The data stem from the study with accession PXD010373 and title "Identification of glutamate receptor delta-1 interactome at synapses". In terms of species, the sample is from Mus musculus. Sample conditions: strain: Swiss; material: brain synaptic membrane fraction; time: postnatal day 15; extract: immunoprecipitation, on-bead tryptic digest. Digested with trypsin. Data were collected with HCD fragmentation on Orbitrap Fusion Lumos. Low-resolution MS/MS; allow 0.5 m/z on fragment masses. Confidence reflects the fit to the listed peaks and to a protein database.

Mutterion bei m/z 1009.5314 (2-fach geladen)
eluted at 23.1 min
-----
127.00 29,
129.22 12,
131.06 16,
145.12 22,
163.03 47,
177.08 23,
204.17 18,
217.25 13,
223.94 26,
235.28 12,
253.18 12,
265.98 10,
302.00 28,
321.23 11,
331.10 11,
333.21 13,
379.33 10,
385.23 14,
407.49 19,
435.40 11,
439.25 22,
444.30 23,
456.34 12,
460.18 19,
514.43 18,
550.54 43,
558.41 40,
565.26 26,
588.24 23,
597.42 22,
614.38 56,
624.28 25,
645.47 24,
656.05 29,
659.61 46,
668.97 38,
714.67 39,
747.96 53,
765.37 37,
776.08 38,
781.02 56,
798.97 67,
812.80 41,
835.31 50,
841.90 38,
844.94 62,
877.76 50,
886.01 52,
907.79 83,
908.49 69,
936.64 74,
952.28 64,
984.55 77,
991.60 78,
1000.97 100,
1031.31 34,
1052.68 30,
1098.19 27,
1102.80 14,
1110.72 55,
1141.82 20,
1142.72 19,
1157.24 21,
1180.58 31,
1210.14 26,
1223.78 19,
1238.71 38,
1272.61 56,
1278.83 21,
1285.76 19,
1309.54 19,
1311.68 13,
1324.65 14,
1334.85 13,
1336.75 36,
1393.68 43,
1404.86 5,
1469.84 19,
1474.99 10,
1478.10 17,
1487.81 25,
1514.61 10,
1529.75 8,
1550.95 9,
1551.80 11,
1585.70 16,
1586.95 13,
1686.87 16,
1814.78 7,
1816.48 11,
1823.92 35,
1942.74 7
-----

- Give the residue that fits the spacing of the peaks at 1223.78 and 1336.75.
  The observed gap, 112.97, agrees with the residue mass of leucine or isoleucine (L/I), 113.08.

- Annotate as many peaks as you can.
  204.17	y2 +GK
1110.72	y10
1223.78	y11 +L
1336.75	y12 +I
668.97	y12++
844.94	y16++
908.49	b9
1514.61	b14
1585.70	b15 +A
1686.87	b16 +T
1814.78	b17 +K
936.64	b18++ +G
129.22	y1-H2O
302.00	a3
460.18	a5

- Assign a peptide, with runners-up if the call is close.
    ITDSAGHILYAKEDATKGK (99%)